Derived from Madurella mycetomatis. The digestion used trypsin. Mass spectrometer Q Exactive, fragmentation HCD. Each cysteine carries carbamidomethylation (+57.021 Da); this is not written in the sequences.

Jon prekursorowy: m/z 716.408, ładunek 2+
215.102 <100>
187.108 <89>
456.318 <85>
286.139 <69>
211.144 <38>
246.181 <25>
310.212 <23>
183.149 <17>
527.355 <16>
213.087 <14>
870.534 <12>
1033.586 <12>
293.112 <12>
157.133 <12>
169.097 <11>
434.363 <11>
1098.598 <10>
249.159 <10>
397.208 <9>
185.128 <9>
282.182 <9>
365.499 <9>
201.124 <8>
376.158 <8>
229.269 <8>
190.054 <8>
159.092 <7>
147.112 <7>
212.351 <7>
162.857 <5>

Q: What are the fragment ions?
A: y1 147.112 | internal AL-CO 157.133 | internal AP 169.097 | internal PL-CO 183.149 | internal AL 185.128 | a2 187.108 | internal PL 211.144 | b2 215.102 | y2 246.181 | internal LAP 282.182 | b3 286.139 | internal YE 293.112 | internal PLV 310.212 | y4 456.318 | y5 527.355 | y8 870.534 | y9 1033.586

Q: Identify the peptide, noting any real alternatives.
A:
* DVALYETLAPLVK (0.99)

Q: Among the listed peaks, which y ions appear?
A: y1, y2, y4, y5, y8 and y9.